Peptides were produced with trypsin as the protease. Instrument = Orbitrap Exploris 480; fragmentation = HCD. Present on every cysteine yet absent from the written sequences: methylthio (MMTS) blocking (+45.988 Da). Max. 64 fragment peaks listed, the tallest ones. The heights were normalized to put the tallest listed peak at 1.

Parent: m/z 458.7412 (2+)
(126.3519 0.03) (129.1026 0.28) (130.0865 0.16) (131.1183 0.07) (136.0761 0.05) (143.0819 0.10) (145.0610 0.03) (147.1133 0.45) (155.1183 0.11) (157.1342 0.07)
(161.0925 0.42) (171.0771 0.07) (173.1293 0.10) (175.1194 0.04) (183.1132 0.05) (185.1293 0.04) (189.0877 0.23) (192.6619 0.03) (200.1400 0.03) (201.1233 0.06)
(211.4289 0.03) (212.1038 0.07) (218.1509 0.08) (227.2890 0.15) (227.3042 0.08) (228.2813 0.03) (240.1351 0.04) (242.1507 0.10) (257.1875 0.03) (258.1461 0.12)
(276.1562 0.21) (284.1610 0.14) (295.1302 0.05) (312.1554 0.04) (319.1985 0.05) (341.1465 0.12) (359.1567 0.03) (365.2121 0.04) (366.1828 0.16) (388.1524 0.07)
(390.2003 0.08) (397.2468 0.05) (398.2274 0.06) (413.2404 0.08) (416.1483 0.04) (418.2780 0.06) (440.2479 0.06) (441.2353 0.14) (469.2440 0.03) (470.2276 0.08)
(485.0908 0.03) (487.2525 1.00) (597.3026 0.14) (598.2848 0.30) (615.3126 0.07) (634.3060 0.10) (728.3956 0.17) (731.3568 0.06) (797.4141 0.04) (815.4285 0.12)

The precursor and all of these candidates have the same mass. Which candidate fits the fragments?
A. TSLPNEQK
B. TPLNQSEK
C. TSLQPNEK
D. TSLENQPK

C. The number of matched b and y ions is 5 for A, 3 for B, 8 for C and 5 for D.

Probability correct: 0.99
Marked peaks:
ion	m/z
y4	487.25
y1	147.11
a2	161.09
y5-NH3	598.28
y1-H2O	129.10
b2	189.09
y2	276.16
y6	728.40
y1-NH3	130.09
y5-H2O	597.30
b3-H2O	284.16
y2-H2O	258.15
y7	815.43
PNE internal	341.15
SL-CO internal	173.13
LQ internal	242.15
y4-NH3	470.23
y3	390.20
b2-H2O	171.08
PN internal	212.10
y5	615.31
SL internal	201.12
SL-H2O internal	183.11
y7-H2O	797.41
y4-H2O	469.24